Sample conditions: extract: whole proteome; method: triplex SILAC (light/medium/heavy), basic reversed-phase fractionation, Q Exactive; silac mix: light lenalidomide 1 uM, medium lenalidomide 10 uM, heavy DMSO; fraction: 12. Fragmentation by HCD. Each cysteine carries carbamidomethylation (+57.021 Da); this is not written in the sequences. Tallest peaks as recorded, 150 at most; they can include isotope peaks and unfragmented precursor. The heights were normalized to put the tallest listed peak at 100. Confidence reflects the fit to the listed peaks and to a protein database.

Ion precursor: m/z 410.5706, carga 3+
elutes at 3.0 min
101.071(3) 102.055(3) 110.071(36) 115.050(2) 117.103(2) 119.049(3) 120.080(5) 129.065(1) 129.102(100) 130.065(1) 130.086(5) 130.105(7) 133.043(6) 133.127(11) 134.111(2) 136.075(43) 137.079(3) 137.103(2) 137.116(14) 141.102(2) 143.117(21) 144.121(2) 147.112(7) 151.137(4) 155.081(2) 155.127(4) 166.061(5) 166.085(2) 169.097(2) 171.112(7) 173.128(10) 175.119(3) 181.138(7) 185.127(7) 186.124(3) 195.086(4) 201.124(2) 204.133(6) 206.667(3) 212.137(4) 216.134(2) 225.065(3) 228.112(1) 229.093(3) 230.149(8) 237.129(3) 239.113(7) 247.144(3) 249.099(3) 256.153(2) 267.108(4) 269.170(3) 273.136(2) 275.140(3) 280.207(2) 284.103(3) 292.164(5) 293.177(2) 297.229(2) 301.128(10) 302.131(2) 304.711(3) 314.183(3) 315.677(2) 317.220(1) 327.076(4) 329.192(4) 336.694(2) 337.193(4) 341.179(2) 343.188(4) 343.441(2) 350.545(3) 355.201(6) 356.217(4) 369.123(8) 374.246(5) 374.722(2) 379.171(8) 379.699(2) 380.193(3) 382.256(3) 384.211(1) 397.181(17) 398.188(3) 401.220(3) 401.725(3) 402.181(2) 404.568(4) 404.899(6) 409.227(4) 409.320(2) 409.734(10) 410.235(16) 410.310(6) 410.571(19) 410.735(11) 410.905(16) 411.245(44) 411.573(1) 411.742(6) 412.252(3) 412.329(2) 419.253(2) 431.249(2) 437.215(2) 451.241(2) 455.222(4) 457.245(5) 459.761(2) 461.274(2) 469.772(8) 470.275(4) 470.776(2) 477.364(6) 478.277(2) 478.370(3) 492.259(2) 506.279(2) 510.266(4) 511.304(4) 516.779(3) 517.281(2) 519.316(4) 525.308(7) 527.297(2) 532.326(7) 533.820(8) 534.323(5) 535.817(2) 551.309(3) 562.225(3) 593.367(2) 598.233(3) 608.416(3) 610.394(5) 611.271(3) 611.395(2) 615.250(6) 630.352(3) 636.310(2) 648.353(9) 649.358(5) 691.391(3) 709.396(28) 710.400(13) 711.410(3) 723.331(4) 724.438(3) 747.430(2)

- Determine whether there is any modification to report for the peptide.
  No, nothing to report.

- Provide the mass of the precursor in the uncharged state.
  Take the m/z, subtract 1.00728, multiply what remains by 3, and you get 1228.690 Da.

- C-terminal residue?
  K, that is, lysine.

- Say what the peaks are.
  y1: 147.112
y2: 204.133
y3: 317.220
y5++: 256.153
y7: 709.396
y7++: 355.201
y8++: 419.253
y9++: 469.772
y10++: 533.820
y10+++: 356.217
b2: 292.164
b8++: 457.245
y1-H2O: 129.102
y1-NH3: 130.086
y2-H2O: 186.124
y7-H2O: 691.391
y10-NH3++: 525.308
b2-NH3: 275.140
precursor-H2O+++: 404.568
precursor-NH3+++: 404.899
precursor+++: 410.571
immonium H: 110.071
immonium Y: 136.075
y1-H2O 13C: 130.105
immonium Y 13C: 137.079
precursor+++ 13C: 410.905
y9++ 13C: 470.275
y9++ 13C2: 470.776
y10++ 13C: 534.323
y7 13C: 710.400
y7 13C2: 711.410

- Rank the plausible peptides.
  YKTKPTHGIGK
Estimated probability: 99%
Other candidates: none close